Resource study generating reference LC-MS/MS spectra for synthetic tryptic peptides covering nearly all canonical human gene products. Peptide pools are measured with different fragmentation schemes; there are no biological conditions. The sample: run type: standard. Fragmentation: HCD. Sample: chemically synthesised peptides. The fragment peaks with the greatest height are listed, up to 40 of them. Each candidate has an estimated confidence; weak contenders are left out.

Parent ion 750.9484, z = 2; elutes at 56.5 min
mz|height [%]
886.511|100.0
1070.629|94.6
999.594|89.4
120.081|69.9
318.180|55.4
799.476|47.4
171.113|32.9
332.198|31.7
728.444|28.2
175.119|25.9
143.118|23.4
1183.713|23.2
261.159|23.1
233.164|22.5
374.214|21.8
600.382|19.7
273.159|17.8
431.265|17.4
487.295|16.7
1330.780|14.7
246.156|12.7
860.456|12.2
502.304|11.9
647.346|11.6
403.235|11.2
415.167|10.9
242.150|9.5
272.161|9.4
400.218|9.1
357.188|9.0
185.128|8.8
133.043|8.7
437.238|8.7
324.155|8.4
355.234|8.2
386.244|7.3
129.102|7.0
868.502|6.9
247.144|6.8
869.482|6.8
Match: AVFLALSAQLLQAR, probability 99%
Matched intensity: 89%
Bond coverage: 12 of 13
Order not shown by the fragments: A1-V2
Interpreted peaks:
  886.511 y8
  1070.629 y10
  999.594 y9
  120.081 immonium F
  318.180 b3
  799.476 y7
  171.113 b2
  332.198 internal FLA
  728.444 y6
  175.119 y1
  143.118 a2
  1183.713 y11
  261.159 internal FL
  233.164 internal FL-CO
  374.214 y3
  600.382 y5
  431.265 b4
  487.295 y4
  1330.780 y12
  246.156 y2
  502.304 b5
  242.150 internal QL
  272.161 internal ALS
  400.218 internal LSAQ
  357.188 y3-NH3
  185.128 internal LA
  355.234 internal QLL
  868.502 y8-H2O
  247.144 internal VF
  869.482 y8-NH3